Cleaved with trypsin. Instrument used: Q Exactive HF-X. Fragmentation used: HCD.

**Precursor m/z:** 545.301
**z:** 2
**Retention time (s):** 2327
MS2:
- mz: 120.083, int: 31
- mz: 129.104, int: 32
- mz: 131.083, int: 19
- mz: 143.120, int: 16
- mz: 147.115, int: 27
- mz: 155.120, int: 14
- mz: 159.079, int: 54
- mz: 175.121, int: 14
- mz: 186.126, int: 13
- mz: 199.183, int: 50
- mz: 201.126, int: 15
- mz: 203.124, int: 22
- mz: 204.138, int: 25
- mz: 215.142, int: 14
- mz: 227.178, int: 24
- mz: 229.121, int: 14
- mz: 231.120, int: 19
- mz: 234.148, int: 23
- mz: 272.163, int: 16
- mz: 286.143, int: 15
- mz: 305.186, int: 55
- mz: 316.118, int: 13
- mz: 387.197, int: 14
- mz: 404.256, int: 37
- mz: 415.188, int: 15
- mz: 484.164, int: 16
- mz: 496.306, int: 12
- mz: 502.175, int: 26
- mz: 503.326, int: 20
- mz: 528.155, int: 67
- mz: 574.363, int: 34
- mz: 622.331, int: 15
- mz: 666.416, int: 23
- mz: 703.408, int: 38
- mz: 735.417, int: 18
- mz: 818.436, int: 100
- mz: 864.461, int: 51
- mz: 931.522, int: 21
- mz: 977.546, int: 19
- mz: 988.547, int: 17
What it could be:
#1 TGLDEAVVTGK | 99%
PTMs: none
Molecular formula: C46H80N12O18
Theoretical neutral mass: 1088.5714 Da
Share of listed intensity explained: 56%
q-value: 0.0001
Neutral mass: 1088.587 Da
Peak assignments:
818.436  y8
305.186  y3
159.079  b2
703.408  y7
404.256  y4
574.363  y6
129.104  y1-H2O
147.115  y1
204.138  y2
931.522  y9
503.326  y5
131.083  a2
988.547  y10
272.163  b3
286.143  internal GLD
415.188  internal GLDE
201.126  internal VT
387.197  b4
229.121  internal LD
316.118  internal DEA
186.126  y2-H2O
Apparently also in the isolation window: ILEISEMKK, charge 2, m/z 545.82; its peaks: b2 227.178, y5 622.331, y6 735.417, y7 864.461, y8 977.546